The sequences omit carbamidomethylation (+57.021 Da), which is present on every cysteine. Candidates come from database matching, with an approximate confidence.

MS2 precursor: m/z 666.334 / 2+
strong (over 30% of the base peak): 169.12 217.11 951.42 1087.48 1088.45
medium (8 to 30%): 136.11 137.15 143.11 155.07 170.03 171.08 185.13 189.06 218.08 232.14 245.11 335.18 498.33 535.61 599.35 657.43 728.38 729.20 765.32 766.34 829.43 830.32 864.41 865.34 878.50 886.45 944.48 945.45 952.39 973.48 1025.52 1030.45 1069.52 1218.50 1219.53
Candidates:
  IMGGSGTETTLEK(+8.01)	0.99
Modifications: a heavy SILAC label on K13; Chemical formula: C48[13C]6H94N12[15N]2O22S; Calculated mass: 1330.6530 Da; Explained intensity: 55%; Bonds covered: 10 of 12; Neutral mass: 1330.653 Da
Interpreted peaks: 137.15 (y1-H2O+); 155.07 (y1+); 217.11 (a2+); 245.11 (b2+); 498.33 (y4+); 599.35 (y5+); 657.43 (precursor-H2O++); 728.38 (y6+); 729.20 (y6+ isotope); 829.43 (y7+); 830.32 (y7+ isotope); 886.45 (y8+); 973.48 (y9+); 1030.45 (y10+); 1069.52 (y11-H2O+); 1087.48 (y11+); 1088.45 (y11+ isotope); 1218.50 (y12+); 1219.53 (y12+ isotope)

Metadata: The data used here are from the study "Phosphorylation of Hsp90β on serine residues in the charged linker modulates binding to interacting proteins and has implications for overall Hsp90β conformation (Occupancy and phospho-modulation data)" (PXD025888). Sample species: Homo sapiens. The instrument in this experiment was Orbitrap Fusion. MS2 resolution: low (0.5 m/z tolerance).